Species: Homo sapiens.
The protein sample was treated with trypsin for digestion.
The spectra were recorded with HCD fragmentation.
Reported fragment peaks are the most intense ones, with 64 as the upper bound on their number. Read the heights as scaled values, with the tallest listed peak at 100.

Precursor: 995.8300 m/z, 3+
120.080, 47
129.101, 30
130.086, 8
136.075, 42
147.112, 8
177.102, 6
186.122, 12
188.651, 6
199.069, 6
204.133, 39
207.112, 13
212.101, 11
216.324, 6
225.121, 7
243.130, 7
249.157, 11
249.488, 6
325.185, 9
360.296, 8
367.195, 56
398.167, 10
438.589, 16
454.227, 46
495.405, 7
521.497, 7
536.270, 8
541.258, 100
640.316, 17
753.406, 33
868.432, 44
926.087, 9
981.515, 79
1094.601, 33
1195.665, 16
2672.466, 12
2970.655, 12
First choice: GFGEDFKQLESFYIQTLLDIVSSYGK via the M+1 peak, 0.90
PTMs: none
Elemental formula: C139H206N30O43
Calculated mass: 2983.4855 Da
Share of listed intensity explained: 77%
Identified fragments:
imm F	120.08
y1-H2O	129.10
y1-NH3	130.09
imm Y	136.08
y1	147.11
a2	177.10
y2-H2O	186.12
y2	204.13
int(LE-H2O)	225.12
int(LE)	243.13
y3	367.20
int(SFY)	398.17
y4	454.23
y5	541.26
y7	753.41
y8	868.43
y9	981.52
y10	1094.60